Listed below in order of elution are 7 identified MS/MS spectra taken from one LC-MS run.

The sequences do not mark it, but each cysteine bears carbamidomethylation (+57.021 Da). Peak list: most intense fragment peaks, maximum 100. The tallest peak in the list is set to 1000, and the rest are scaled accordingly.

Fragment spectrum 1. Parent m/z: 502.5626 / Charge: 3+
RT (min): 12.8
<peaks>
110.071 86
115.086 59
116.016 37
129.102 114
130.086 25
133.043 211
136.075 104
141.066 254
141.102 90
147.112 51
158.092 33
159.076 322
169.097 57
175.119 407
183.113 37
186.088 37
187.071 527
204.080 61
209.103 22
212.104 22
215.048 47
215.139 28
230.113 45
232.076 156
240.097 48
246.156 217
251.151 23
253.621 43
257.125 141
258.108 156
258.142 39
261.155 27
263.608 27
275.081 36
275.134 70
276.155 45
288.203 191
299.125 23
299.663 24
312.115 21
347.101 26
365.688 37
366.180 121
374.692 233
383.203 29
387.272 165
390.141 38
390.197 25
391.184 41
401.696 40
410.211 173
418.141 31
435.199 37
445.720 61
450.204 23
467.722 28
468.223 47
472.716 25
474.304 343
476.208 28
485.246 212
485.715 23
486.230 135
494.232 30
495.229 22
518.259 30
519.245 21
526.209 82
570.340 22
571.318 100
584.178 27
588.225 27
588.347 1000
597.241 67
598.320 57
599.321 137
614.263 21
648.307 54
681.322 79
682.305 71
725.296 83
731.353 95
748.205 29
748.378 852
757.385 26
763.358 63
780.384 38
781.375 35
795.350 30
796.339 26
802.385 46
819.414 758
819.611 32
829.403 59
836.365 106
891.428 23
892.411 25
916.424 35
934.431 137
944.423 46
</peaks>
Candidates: {"HIDCAQVYQN[+0.9840]EK": "85%"}
Mods: deamidation on N10
Formula: C63H96N18O23S
Share of listed intensity explained: 14%
Taxon: Mus musculus
Fragment ions: {"110.071": "immonium H", "129.102": "y1-H2O", "130.086": "y1-NH3", "133.043": "immonium C(cam)", "136.075": "immonium Y", "147.112": "y1", "251.151": "b2", "258.142": "y2-H2O", "263.608": "b4++", "276.155": "y2", "299.125": "b5++", "366.180": "b3", "391.184": "y3", "485.715": "b8-NH3++", "519.245": "y4", "526.209": "b4", "597.241": "b5", "682.305": "y5", "725.296": "b6", "763.358": "y6-H2O", "781.375": "y6", "891.428": "y7-H2O", "892.411": "y7-NH3"}

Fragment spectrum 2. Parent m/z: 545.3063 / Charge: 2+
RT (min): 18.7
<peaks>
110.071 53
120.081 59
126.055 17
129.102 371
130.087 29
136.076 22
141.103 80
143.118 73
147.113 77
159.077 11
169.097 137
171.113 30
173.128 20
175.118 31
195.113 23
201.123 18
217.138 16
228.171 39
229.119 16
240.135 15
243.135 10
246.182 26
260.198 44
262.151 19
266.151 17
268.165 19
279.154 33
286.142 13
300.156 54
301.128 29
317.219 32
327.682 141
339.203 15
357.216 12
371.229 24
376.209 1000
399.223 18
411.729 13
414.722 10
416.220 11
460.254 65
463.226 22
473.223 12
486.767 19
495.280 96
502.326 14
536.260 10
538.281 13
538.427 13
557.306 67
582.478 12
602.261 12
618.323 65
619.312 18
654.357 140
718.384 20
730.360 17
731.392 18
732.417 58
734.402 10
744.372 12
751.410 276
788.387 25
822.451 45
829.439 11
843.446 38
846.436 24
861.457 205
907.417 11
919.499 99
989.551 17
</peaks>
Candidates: {"AVPAPPPTSPR": "99%"}
Mods: none
Formula: C49H80N14O14
Share of listed intensity explained: 56%
Taxon: Mus musculus
Fragment ions: {"141.103": "PA-CO internal", "143.118": "a2", "169.097": "PA internal", "171.113": "b2", "175.118": "y1", "195.113": "PP internal", "266.151": "PAP internal", "268.165": "b3", "279.154": "y5++", "286.142": "PTS internal", "327.682": "y6++", "339.203": "b4", "376.209": "y7++", "411.729": "y8++", "460.254": "y4", "557.306": "y5", "654.357": "y6", "751.410": "y7", "822.451": "y8", "919.499": "y9"}

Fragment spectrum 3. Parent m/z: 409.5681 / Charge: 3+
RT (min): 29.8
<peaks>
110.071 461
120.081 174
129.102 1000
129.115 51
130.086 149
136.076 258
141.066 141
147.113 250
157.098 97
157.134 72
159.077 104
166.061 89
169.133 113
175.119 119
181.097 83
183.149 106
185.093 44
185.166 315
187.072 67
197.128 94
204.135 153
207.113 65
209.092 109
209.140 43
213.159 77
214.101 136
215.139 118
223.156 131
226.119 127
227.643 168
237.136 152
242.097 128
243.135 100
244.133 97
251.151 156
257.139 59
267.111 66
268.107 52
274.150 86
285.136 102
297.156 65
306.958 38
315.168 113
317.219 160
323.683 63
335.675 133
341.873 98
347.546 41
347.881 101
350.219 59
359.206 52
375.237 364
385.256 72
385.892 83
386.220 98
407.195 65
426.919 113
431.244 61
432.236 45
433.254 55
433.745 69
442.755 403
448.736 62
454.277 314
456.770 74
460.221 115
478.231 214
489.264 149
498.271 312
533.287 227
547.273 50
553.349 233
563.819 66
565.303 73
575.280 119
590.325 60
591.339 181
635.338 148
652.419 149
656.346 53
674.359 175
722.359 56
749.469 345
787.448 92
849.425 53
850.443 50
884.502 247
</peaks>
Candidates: {"ADKYPVVHIGK": "99%"}
Mods: none
Formula: C57H91N15O15
Share of listed intensity explained: 46%
Taxon: Mus musculus
Fragment ions: {"110.071": "immonium H", "129.102": "y1-H2O", "130.086": "y1-NH3", "136.076": "immonium Y", "147.113": "y1", "159.077": "a2", "187.072": "b2", "204.135": "y2", "227.643": "y4++", "297.156": "b3-H2O", "315.168": "b3", "317.219": "y3", "347.546": "y9+++", "350.219": "VHI internal", "375.237": "y7++", "385.892": "y10+++", "407.195": "DKY internal", "433.254": "PVVH internal", "454.277": "y4", "456.770": "y8++", "460.221": "b4-H2O", "478.231": "b4", "553.349": "y5", "575.280": "b5", "652.419": "y6", "656.346": "b6-H2O", "674.359": "b6", "749.469": "y7"}

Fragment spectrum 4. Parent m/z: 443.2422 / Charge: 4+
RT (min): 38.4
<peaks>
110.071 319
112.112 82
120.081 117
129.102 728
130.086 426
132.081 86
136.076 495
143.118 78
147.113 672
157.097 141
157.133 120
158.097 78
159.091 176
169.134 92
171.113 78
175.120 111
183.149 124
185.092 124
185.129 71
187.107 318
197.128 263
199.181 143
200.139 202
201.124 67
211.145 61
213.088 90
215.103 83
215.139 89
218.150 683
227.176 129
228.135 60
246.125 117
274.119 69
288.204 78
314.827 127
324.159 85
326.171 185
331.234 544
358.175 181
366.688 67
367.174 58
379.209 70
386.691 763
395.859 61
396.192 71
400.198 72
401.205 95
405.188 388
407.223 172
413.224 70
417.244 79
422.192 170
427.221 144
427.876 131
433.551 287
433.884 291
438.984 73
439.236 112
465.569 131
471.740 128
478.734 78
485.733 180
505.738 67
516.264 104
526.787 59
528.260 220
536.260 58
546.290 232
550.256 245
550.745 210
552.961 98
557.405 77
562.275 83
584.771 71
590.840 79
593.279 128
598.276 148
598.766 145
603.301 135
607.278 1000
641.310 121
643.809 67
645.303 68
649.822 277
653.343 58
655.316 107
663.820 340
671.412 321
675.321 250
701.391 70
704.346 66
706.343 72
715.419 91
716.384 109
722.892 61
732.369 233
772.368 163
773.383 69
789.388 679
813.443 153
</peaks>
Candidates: {"[+26.0157]-LGETYKDHENIIIAK": "90%"}
Mods: an acetaldehyde adduct on the N-terminus
Share of listed intensity explained: 44%
Taxon: Mus musculus
Fragment ions: {"110.071": "immonium H", "112.112": "a1", "129.102": "y1-H2O", "130.086": "y1-NH3", "136.076": "immonium Y", "147.113": "y1", "169.134": "a2", "197.128": "b2", "200.139": "y2-H2O", "201.124": "y2-NH3", "218.150": "y2", "324.159": "b8+++", "326.171": "b3", "331.234": "y3", "367.174": "b9+++", "405.188": "b10+++", "427.221": "b4", "438.984": "precursor-NH3++++", "439.236": "precursor-NH3++++ isotope", "485.733": "b8++", "526.787": "y9++", "550.256": "b9++", "557.405": "y5", "590.840": "y10++", "598.276": "b10-H2O++", "598.766": "b10-NH3++", "607.278": "b10++", "663.820": "b11++", "722.892": "y12++"}

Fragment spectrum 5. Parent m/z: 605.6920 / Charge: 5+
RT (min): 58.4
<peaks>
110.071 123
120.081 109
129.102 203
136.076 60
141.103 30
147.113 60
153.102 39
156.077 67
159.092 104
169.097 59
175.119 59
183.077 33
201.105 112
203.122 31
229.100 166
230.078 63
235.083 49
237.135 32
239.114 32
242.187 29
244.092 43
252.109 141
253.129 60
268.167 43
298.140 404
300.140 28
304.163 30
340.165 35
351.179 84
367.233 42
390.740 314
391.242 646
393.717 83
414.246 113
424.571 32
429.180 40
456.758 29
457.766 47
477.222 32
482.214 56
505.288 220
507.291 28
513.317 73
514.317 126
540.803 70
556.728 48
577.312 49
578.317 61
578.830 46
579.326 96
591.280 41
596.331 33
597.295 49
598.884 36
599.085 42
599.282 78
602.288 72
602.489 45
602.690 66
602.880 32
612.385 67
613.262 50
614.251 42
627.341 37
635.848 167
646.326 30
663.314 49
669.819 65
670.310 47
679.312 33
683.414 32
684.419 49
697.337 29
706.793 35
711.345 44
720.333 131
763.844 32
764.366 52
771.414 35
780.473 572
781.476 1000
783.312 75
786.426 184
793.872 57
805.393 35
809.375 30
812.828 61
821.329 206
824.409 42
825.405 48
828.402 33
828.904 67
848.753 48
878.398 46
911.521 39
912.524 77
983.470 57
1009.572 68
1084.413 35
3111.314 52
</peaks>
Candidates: {"NHVMEGDWDKAENDLNELKPLVHSPH": "99%"}
Mods: none
Formula: C131H198N38O43S
Share of listed intensity explained: 22%
Taxon: Mus musculus
Fragment ions: {"110.071": "immonium H", "156.077": "y1", "159.092": "immonium W", "235.083": "b2-NH3", "239.114": "y4++", "252.109": "b2", "253.129": "y2", "340.165": "y3", "351.179": "b3", "393.717": "y7++", "457.766": "y8++", "477.222": "y4", "482.214": "b4", "578.830": "y10++", "602.288": "precursor-NH3^5", "602.489": "precursor-NH3^5 isotope", "602.690": "precursor-NH3^5 2nd isotope", "627.341": "y11-NH3++", "635.848": "y11++", "706.793": "b12++", "783.312": "b7", "786.426": "y7", "805.393": "y21+++", "812.828": "b14-NH3++", "821.329": "b14++", "1084.413": "b9"}

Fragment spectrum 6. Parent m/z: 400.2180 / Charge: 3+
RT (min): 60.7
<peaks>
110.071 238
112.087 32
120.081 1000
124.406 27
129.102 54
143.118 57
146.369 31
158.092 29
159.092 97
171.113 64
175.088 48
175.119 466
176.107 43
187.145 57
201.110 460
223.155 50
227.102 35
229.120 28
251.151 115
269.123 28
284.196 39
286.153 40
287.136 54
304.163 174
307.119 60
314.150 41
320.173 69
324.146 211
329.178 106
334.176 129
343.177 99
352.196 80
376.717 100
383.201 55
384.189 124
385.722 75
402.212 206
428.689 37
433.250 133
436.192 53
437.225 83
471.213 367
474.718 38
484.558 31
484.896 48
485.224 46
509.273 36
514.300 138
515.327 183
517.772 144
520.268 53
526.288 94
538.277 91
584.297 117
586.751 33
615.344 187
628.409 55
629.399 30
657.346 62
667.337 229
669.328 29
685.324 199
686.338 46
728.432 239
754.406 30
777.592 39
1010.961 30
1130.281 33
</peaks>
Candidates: {"FWHLTLPER": "99%"}
Mods: none
Formula: C58H83N15O13
Share of listed intensity explained: 69%
Taxon: Mus musculus
Fragment ions: {"110.071": "immonium H", "112.087": "immonium R-NH3", "120.081": "immonium F", "158.092": "y1-NH3", "159.092": "immonium W", "175.119": "y1", "201.110": "y3++", "223.155": "HL-CO internal", "227.102": "b3-H2O++", "251.151": "HL internal", "286.153": "y2-H2O", "287.136": "y2-NH3", "304.163": "y2", "324.146": "WH internal", "334.176": "b5-H2O++", "343.177": "b5++", "352.196": "HLT internal", "383.201": "y3-H2O", "384.189": "y3-NH3", "433.250": "y7++", "471.213": "b3", "514.300": "y4", "517.772": "y8-NH3++", "526.288": "y8++", "538.277": "WHLT internal", "584.297": "b4", "615.344": "y5", "667.337": "b5-H2O", "728.432": "y6"}

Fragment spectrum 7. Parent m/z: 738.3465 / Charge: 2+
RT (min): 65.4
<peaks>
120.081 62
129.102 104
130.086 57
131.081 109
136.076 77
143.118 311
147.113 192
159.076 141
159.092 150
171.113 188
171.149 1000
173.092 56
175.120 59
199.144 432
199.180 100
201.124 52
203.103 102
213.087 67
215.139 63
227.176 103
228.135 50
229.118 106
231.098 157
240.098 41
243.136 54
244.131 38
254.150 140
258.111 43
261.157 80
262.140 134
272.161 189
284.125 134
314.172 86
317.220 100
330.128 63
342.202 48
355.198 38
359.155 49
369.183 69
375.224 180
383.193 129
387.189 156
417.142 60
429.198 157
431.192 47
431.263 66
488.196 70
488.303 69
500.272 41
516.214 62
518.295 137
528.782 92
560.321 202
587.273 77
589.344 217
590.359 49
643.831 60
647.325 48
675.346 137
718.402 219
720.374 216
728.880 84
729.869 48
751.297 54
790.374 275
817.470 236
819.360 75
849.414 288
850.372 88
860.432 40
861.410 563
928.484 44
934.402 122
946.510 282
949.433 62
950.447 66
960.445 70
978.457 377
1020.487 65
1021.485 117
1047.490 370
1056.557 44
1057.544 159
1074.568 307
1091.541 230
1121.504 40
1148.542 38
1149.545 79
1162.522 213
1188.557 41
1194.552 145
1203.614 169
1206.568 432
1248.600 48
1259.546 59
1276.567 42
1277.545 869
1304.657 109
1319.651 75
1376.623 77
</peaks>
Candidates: {"VVDDWAN[+0.9840]DGWGLK": "99%"}
Mods: deamidation on N7
Formula: C67H94N16O22
Share of listed intensity explained: 37%
Taxon: Mus musculus
Fragment ions: {"129.102": "y1-H2O", "130.086": "y1-NH3", "147.113": "y1", "159.092": "immonium W", "171.149": "a2", "199.144": "b2", "314.172": "b3", "317.220": "y3", "330.128": "VDD internal", "417.142": "DDW internal", "429.198": "b4", "516.214": "VDDW internal", "560.321": "y5", "675.346": "y6", "790.374": "y7", "861.410": "y8", "1047.490": "y9", "1162.522": "y10", "1259.546": "y11-H2O", "1277.545": "y11", "1376.623": "y12"}

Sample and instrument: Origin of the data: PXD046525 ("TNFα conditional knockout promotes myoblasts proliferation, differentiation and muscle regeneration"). The sample under study is from Mus musculus. Nuclear/cytoplasmic protein kit extraction, sonication, acetone precipitation, trypsin digestion, DTT/IAA; nanoLC (EASY-nLC 1200, 25 cm C18, 90 min gradient) on Orbitrap Exploris 480 with FAIMS (-45/-65 V), DDA top-25 HCD. The sample: material: primary myoblasts; genotype: floxed control (Tnf flox); time: 2 days differentiation; extract: cytoplasmic protein fraction. The digest was prepared with trypsin. Which instrument and fragmentation? Orbitrap Exploris 480 and HCD.